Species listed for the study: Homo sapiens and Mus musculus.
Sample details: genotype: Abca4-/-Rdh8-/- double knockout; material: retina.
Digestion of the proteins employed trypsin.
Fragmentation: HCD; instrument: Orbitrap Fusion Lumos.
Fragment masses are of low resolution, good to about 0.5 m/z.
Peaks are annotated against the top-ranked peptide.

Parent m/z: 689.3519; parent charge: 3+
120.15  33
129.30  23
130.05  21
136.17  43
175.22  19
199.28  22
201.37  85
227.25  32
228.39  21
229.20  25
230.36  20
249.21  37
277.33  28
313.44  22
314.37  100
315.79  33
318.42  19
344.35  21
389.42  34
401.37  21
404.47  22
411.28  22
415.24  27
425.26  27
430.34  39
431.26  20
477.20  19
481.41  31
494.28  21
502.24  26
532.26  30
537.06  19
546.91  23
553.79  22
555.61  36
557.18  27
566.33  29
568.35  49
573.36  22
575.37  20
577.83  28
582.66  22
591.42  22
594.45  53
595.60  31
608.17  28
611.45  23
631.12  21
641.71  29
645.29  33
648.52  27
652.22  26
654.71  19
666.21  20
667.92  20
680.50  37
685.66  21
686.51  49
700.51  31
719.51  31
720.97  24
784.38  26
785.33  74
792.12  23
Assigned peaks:
| m/z | ion |
|---|---|
| 175.22 | y1 |
| 425.26 | y3 |
| 700.51 | y5 |
| 685.66 | y10^2+ |
| 720.97 | y11^2+ |
| 785.33 | y13^2+ |
| 201.37 | b2 |
| 314.37 | b3 |
| 555.61 | b6 |
| 120.15 | imm. F |
| 136.17 | imm. Y |
First choice: SLLLAGAAEYDN(+0.98)FFQHLR [favoured, 65%]; alternatively SLLLAGAAEYDNFFQHLR with an M+1 precursor [outside chance, 15%]
Observed mass: 2065.034 Da